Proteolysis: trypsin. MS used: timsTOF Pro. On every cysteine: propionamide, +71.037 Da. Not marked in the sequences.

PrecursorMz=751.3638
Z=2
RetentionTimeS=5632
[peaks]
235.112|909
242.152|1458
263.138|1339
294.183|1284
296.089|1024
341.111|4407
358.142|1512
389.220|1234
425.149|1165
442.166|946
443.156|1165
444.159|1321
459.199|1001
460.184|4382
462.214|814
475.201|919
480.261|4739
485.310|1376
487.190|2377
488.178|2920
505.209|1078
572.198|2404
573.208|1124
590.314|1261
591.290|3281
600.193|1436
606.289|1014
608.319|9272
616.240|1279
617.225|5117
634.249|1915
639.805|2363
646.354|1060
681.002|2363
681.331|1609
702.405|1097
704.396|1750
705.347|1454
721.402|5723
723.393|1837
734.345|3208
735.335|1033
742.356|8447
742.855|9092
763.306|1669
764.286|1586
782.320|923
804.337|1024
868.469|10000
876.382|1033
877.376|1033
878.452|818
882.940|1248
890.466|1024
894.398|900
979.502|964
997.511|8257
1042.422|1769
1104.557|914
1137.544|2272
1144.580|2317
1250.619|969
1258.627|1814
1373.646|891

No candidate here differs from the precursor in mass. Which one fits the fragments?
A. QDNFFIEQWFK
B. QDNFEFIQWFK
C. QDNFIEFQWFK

B, i.e. QDNFEFIQWFK. b and y ion matches: 10 for A, 13 for B and 10 for C.

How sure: 0.99
Explained peaks:
242.152  internal IQ
294.183  y2
341.111  b3-NH3
358.142  b3
389.220  internal FIQ
462.214  internal QWF
480.261  y3
487.190  b4-H2O
488.178  b4-NH3
505.209  b4
591.290  y4-NH3
608.319  y4
616.240  b5-H2O
617.225  b5-NH3
634.249  b5
721.402  y5
742.356  precursor-H2O^2+
742.855  precursor-NH3^2+
763.306  b6-H2O
764.286  b6-NH3
868.469  y6
876.382  b7-H2O
877.376  b7-NH3
894.398  b7
979.502  y7-H2O
997.511  y7
1144.580  y8
1258.627  y9
1373.646  y10